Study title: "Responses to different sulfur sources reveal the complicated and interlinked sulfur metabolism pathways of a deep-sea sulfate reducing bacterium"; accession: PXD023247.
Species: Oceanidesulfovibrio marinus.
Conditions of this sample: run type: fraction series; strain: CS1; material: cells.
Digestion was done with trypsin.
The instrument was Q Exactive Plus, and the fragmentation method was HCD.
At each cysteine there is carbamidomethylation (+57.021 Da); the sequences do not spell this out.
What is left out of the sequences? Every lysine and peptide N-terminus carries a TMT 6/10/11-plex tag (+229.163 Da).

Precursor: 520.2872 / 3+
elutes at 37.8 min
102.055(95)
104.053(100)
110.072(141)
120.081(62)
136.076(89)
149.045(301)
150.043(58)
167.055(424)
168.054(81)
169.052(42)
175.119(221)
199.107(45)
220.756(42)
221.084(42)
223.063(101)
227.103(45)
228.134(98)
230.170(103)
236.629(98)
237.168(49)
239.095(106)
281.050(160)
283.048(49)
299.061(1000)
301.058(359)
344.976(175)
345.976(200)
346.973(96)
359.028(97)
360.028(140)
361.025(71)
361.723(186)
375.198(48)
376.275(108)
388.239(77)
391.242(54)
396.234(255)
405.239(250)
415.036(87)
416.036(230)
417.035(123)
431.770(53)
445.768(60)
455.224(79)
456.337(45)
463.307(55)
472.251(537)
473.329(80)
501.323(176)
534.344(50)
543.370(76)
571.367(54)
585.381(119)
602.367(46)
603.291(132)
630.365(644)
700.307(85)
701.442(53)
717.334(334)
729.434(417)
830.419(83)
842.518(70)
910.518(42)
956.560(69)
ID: TGIEVLNMPAER - 0.99
Mods: only the fixed ones
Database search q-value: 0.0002
Source protein: siroheme decarboxylase (DQK91_00255, A0A6P1ZLL4)
Residues: 126-137
Order not shown by the fragments: T1-G2, A10-E11
Matched peaks:
b4	630.365
y4	472.251
b5	729.434
y6	717.334
y1	175.119
b3	501.323
y5	603.291
tag ion	230.170
Imm-M	104.053
y4^2	236.629
Imm-E	102.055
y6-NH3	700.307
y7	830.419
a3	473.329
y4-NH3	455.224
b2	388.239
b6	842.518
b7	956.560
a5	701.442
y3	375.198
a4	602.367